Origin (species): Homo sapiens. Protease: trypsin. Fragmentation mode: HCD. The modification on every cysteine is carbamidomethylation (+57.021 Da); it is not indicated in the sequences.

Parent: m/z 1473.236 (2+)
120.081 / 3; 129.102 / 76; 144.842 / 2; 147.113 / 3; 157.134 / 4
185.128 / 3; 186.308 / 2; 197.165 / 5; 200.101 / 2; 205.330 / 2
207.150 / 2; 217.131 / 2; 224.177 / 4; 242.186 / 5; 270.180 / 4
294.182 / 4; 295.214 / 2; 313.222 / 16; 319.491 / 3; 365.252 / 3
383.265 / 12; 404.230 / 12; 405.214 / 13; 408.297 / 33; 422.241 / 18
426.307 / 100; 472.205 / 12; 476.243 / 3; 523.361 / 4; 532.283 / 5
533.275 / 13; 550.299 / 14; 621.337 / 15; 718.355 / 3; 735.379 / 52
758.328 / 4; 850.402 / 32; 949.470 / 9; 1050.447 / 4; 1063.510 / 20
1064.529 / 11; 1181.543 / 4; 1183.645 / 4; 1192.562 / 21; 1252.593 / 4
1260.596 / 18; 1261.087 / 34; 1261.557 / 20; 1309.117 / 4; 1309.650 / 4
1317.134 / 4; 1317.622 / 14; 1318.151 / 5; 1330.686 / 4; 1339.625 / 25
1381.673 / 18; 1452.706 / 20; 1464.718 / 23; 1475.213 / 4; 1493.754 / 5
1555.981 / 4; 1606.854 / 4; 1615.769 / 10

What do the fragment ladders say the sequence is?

Since the precursor at m/z 1473.236 has charge 2+, its neutral mass is 2944.457 Da.

Take water plus a proton (19.018) as the start and read the y series from the C-terminus:
y1 147.113: +128.095 = K
y2 294.182: +147.069 = F
y3 422.241: +128.059 = Q
y4 550.299: +128.058 = Q
y5 621.337: +71.038 = A
y6 735.379: +114.042 = N
y7 850.402: +115.023 = D
y8 949.470: +99.068 = V
y9 1063.510: +114.040 = N
y10 1192.562: +129.052 = E
y11 1339.625: +147.063 = F
y12 1452.706: +113.081 = L/I
y13 1615.769: +163.063 = Y
Remainder from the last y ion to MH+: 1329.70 = a gap, not read here

Starting from a proton (1.007), the b series reads from the N-terminus:
b2 185.128: +184.121 = possibly A + L/I (order not shown)
b3 313.222: +128.094 = K
b4 426.307: +113.085 = L/I
b5 523.361: +97.054 = P
b? 1183.645: +660.284 = a gap, not read here
b? 1606.854: +423.209 = a gap, not read here

Across the two ladders, b 1183.645 to the complement of y 1615.769: 147.06 = F

From these steps alone: [184.121]KLP[660.284]FYLFENVDNAQQFK. L = Leu or Ile.

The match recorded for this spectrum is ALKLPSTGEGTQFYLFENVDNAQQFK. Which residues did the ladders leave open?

184.121: AL, 184.121 by calculation
660.284: STGEGTQ, 660.271 by calculation
Calculated mass 2944.461 Da; observed 2944.457 Da.

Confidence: near certain, 99%
Annotation: 120.081 imm F, 129.102 y1-H2O, 147.113 y1, 157.134 a2, 185.128 b2, 200.101 internal AQ, 242.186 internal LK, 294.182 y2, 295.214 b3-H2O, 313.222 b3, 404.230 y3-H2O, 405.214 y3-NH3, 408.297 b4-H2O, 422.241 y3, 426.307 b4, 472.205 internal PSTGE, 523.361 b5, 532.283 y4-H2O, 533.275 y4-NH3, 550.299 y4, 621.337 y5, 718.355 y6-NH3, 735.379 y6, 850.402 y7, 949.470 y8, 1063.510 y9, 1183.645 b12, 1192.562 y10, 1260.596 y22 2+, 1261.087 y22 2+ isotope, 1317.134 y23 2+, 1317.622 b24-H2O 2+, 1318.151 b24-NH3 2+, 1330.686 b13, 1339.625 y11, 1452.706 y12, 1464.718 p-NH3 2+, 1493.754 b14, 1606.854 b15, 1615.769 y13